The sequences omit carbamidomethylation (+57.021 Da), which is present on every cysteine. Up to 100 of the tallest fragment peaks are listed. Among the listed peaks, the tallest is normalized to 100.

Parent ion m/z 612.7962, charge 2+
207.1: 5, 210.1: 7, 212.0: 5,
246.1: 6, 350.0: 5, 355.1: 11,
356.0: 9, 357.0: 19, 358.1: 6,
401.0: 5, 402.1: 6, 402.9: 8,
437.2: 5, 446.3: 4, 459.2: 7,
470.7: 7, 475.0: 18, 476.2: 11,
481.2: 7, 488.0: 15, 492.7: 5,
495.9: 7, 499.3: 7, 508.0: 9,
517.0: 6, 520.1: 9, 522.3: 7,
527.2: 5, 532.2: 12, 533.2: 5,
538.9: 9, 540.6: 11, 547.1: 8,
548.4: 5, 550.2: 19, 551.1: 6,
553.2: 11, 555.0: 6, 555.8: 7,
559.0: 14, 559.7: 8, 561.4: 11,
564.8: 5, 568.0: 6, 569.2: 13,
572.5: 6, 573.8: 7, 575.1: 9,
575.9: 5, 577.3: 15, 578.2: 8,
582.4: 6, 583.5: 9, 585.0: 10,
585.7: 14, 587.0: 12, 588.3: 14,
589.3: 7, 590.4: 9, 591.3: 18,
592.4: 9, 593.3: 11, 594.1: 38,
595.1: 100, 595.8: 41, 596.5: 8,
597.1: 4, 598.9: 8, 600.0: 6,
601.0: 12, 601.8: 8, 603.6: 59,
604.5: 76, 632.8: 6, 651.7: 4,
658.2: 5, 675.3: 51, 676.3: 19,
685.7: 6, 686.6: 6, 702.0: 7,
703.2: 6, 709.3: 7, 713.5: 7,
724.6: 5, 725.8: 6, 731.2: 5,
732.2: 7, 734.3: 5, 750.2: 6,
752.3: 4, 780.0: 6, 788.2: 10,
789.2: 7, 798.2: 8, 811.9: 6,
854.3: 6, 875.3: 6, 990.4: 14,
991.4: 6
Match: AYDSLSLNDAR (0.99)
PTMs: none; Calculated mass: 1223.5782 Da; Matched intensity: 24%; Bonds covered: 8 of 10; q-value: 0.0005; Neutral mass: 1223.578 Da; Order taken from the database: N8-D9, A10-R11
Fragment matches:
207.1 a2
246.1 y2
350.0 b3
437.2 b4
532.2 b5-H2O
533.2 b5-H2O M+1
550.2 b5
551.1 b5 M+1
577.3 y10++
588.3 y5
589.3 y5 M+1
603.6 p-H2O++
658.2 y6-NH3
675.3 y6
676.3 y6 M+1
750.2 b7
788.2 y7
875.3 y8
990.4 y9
991.4 y9 M+1

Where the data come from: Protein digestion was performed with trypsin. Ion dissociation was performed by CID. Low-resolution MS/MS; allow 0.5 m/z on fragment masses.